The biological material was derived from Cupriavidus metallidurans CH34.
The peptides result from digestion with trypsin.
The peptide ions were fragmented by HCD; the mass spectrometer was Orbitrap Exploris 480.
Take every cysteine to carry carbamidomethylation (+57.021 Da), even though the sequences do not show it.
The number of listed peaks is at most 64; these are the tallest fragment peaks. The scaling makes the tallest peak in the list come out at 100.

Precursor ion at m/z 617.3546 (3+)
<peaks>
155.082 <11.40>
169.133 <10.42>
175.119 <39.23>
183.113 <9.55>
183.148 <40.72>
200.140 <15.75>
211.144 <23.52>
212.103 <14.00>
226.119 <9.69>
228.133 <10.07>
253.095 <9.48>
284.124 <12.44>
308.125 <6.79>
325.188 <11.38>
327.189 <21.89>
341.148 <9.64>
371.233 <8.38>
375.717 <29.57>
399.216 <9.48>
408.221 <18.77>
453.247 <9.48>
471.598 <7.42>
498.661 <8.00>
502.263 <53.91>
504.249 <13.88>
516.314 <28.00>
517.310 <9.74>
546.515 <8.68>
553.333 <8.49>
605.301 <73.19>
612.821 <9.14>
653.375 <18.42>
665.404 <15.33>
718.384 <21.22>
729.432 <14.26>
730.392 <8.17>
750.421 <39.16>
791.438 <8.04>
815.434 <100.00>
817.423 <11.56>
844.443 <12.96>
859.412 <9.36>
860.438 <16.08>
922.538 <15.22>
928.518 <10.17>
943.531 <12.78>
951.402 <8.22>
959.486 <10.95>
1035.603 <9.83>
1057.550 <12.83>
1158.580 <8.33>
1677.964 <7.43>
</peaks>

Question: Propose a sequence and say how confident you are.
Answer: LPNLQVKEIPITSQNR
Confidence: high

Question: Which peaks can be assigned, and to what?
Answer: 815.43: y7, 605.30: y5, 183.15: a2, 175.12: y1, 211.14: b2, 718.38: y6, 408.22: y7^2, 200.14: NL-28 internal, 665.40: b6, 922.54: b8, 212.10: PN internal, 504.25: y4, 1057.55: y9, 325.19: b3, 928.52: y8, 228.13: NL internal, 1035.60: b9, 399.22: y7-18^2, 453.25: PNLQ internal

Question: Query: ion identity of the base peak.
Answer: The ion at m/z 815.434 is y7, corresponding to the last 7 residues (PITSQNR), charge 1+.